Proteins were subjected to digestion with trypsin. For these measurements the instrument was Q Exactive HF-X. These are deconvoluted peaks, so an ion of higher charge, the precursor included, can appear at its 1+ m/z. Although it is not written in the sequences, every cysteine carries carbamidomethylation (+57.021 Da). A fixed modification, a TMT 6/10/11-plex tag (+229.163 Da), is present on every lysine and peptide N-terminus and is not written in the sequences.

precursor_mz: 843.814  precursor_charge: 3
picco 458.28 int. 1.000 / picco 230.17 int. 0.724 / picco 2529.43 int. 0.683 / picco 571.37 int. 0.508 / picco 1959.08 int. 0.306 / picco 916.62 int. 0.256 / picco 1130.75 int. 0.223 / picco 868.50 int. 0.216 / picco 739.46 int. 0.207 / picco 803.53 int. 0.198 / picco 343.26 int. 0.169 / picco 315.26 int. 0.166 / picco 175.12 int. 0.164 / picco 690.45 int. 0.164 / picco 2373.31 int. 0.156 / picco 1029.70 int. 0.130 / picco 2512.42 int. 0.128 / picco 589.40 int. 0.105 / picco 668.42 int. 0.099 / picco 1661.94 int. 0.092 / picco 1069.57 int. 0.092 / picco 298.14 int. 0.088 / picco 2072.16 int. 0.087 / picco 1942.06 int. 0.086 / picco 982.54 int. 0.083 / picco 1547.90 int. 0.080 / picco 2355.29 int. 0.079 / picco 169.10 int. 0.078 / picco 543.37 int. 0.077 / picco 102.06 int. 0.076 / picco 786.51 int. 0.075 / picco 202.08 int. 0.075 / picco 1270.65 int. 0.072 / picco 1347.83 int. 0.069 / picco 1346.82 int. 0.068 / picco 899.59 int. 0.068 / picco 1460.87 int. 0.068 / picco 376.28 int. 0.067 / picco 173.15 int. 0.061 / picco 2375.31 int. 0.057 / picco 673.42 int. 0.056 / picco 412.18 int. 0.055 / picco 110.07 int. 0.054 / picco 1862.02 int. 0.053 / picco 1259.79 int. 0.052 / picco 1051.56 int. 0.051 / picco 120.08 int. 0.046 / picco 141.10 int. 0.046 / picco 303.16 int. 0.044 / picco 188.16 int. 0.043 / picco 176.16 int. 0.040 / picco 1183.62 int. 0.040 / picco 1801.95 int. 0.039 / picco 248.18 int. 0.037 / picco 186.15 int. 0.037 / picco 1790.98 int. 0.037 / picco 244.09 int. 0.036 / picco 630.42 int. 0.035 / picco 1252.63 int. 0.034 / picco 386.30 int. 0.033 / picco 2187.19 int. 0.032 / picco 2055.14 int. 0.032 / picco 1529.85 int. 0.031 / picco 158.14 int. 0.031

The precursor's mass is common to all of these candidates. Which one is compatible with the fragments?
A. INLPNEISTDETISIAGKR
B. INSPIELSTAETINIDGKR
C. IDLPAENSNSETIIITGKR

C, sequence IDLPAENSNSETIIITGKR. b and y ion matches: 5 for A, 5 for B and 27 for C.

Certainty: 99%
Annotated peaks:
imm. E: 102.06
PA-CO internal: 141.10
PA internal: 169.10
y1: 175.12
NS internal: 202.08
cleaved tag: 230.17
EN internal: 244.09
PAE internal: 298.14
a1: 315.26
b1: 343.26
PAEN internal: 412.18
b2: 458.28
a3: 543.37
b3: 571.37
y3: 589.40
b4: 668.42
y4-NH3: 673.42
y4: 690.45
b5: 739.46
y5-NH3: 786.51
y5: 803.53
b6: 868.50
y6-NH3: 899.59
y6: 916.62
b7: 982.54
y7: 1029.70
b8-H2O: 1051.56
b8: 1069.57
y8: 1130.75
b9: 1183.62
b10-H2O: 1252.63
y9: 1259.79
b10: 1270.65
y10: 1346.82
y10 isotope: 1347.83
y11: 1460.87
y12: 1547.90
y13: 1661.94
y14: 1790.98
y15: 1862.02
y16-NH3: 1942.06
y16: 1959.08
y17-NH3: 2055.14
y17: 2072.16
y18: 2187.19
precursor: 2529.43